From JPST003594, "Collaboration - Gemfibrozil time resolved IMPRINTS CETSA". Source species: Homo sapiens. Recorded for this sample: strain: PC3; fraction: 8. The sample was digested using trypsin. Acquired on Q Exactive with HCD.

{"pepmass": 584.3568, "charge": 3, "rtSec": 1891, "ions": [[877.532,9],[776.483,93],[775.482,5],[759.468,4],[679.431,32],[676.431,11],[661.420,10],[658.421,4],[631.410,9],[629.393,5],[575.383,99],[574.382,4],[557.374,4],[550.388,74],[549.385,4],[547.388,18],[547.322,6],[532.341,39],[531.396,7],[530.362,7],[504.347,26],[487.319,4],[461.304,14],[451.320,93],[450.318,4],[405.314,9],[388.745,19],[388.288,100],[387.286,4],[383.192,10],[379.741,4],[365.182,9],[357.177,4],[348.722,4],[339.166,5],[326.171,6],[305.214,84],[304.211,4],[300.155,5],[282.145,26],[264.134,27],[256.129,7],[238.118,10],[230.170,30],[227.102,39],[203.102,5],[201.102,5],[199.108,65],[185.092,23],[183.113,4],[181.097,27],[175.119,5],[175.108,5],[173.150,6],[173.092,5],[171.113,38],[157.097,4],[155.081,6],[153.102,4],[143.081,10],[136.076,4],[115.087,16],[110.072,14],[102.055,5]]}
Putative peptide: AAK(+304.21)PTTTPEVK(+304.21)
Confidence: 98%
Mods: a TMTpro tag on K3 and a TMTpro tag on K11 | Precursor mass error: -0.0 ppm | Matched intensity: 50% | Cleavages seen: 7 of 10 | Organism: Homo sapiens | Order not fixed by the main ion series: P4-T6
Fragment matches: 451.320: y1, 550.388: y2, 679.431: y3, 776.483: y4, 388.745: y4(2+), 877.532: y5, 143.081: b2, 575.383: b3, 661.420: y3-H2O, 379.741: y4-H2O(2+), 557.374: b3-H2O, 115.087: a2, 547.388: a3, 282.145: internal PTT-H2O, 300.155: internal PTT, 326.171: internal PEV, 631.410: internal K(+304.21)PT, 102.055: imm(E), 305.214: whole tag